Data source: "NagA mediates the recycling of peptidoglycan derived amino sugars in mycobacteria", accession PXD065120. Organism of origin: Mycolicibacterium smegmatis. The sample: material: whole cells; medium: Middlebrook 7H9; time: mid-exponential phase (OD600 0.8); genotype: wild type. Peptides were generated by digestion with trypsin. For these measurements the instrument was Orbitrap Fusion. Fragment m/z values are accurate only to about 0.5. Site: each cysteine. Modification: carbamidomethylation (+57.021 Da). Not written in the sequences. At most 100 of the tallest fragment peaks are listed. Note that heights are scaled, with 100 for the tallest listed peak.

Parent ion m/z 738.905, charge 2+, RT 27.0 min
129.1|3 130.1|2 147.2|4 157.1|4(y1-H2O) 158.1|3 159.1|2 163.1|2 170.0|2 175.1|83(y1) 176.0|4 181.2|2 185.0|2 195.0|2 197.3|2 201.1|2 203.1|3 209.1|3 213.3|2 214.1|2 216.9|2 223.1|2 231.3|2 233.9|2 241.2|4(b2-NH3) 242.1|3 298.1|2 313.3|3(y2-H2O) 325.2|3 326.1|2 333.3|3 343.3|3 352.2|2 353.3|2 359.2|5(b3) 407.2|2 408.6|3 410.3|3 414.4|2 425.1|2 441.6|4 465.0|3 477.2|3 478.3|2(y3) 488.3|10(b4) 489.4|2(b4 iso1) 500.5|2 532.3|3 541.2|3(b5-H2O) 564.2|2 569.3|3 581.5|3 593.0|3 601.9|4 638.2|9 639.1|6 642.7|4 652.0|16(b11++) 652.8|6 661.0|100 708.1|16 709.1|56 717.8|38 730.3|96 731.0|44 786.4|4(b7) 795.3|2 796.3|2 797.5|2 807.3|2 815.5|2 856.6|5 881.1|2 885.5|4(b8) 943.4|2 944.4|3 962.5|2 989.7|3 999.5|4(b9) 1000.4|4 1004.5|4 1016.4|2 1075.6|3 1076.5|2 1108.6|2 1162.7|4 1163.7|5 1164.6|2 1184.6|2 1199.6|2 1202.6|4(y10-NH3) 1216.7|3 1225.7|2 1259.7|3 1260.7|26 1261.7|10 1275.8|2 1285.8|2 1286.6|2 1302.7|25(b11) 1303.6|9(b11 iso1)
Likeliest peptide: TRTEANIVNFRR (confident)
Mods: none | Molecular formula: C62H105N23O19 | Protein match: Leucine--tRNA ligase (leuS, A0R7H5) | Location: 129-140 | Species: Mycolicibacterium smegmatis